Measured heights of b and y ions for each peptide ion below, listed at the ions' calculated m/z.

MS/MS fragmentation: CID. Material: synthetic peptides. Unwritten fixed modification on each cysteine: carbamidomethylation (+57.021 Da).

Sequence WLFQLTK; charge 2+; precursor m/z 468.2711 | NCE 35
[147.113, 36] "y1"
[245.155, 31] "y4++"
[248.160, 22] "y2"
[300.171, 342] "b2"
[318.689, 27] "y5++"
[361.245, 72] "y3"
[375.231, 644] "y6++"
[447.239, 147] "b3"
[489.303, 150] "y4"
[575.298, 41] "b4"
[636.372, 999] "y5"
[688.382, 60] "b5"
[749.456, 109] "y6"
[789.429, 71] "b6"

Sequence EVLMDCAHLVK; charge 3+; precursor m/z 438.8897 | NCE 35
[147.113, 1] "y1"
[229.118, 10] "b2"
[246.181, 1] "y2"
[248.666, 3] "y4++"
[284.184, 7] "y5++"
[342.202, 2] "b3"
[359.265, 1] "y3"
[364.200, 61] "y6++"
[421.713, 999] "y7++"
[473.243, 1] "b4"
[478.702, 5] "b8++"
[487.233, 739] "y8++"
[496.324, 1] "y4"
[535.244, 3] "b9++"
[543.775, 307] "y9++"
[567.361, 1] "y5"
[584.778, 2] "b10++"
[588.270, 1] "b5"
[593.310, 1] "y10++"
[727.392, 1] "y6"
[748.300, 1] "b6"
[842.419, 1] "y7"
[956.396, 1] "b8"
[1086.543, 1] "y9"

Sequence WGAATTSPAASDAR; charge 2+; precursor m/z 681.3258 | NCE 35
[244.108, 119] "b2"
[246.156, 297] "y2"
[315.145, 314] "b3"
[344.175, 17] "y7++"
[361.183, 40] "y3"
[386.182, 204] "b4"
[438.215, 19] "y9++"
[448.215, 130] "y4"
[487.230, 134] "b5"
[519.252, 65] "y5"
[524.257, 35] "y11++"
[588.278, 999] "b6"
[588.286, 999] "y13++"
[590.289, 43] "y6"
[675.310, 8] "b7"
[687.342, 821] "y7"
[772.362, 20] "b8"
[774.374, 914] "y8"
[843.400, 22] "b9"
[875.422, 961] "y9"
[914.437, 48] "b10"
[976.469, 908] "y10"
[1001.469, 19] "b11"
[1047.506, 405] "y11"
[1116.496, 304] "b12"
[1118.544, 88] "y12"
[1175.565, 59] "y13"
[1187.533, 15] "b13"